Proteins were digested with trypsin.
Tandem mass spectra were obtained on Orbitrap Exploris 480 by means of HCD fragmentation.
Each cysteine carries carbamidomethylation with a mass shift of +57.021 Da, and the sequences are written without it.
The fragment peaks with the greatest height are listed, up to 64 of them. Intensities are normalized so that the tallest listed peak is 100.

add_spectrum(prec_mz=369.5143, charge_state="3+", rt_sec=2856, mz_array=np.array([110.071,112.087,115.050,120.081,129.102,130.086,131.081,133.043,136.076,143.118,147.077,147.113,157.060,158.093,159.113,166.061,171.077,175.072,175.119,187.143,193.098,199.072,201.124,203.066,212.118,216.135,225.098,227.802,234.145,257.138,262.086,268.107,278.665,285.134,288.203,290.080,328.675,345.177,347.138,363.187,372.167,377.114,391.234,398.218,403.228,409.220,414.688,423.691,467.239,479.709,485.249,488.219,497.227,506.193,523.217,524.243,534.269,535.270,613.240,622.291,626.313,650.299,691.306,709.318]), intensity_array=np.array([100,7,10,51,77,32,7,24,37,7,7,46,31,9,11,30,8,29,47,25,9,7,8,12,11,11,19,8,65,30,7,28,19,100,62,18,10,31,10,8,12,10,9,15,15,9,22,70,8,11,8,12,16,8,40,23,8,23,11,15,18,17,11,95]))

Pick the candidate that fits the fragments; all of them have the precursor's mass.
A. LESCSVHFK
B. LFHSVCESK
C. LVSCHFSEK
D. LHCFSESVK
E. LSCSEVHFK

B fits best. Matches among the b and y ions: 2 for A, 10 for B, 3 for C, 2 for D and 3 for E.

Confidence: 99%
Fragment ions: [(110.071, "imm(H)"), (120.081, "imm(F)"), (129.102, "y1-H2O"), (130.086, "y1-NH3"), (133.043, "imm(C(cam))"), (147.113, "y1"), (216.135, "y2-H2O"), (225.098, "int(HS)"), (234.145, "y2"), (257.138, "int(FH-CO)"), (262.086, "int(CE-CO)"), (285.134, "int(FH)"), (290.080, "int(CE)"), (345.177, "y3-H2O"), (347.138, "int(SVC)"), (363.187, "y3"), (372.167, "int(FHS)"), (377.114, "int(CES)"), (398.218, "b3"), (414.688, "y7-H2O 2+"), (423.691, "y7 2+"), (467.239, "b4-H2O"), (485.249, "b4"), (488.219, "y8-H2O 2+"), (497.227, "y8 2+"), (506.193, "y4-NH3"), (523.217, "y4"), (622.291, "y5"), (691.306, "y6-H2O"), (709.318, "y6")]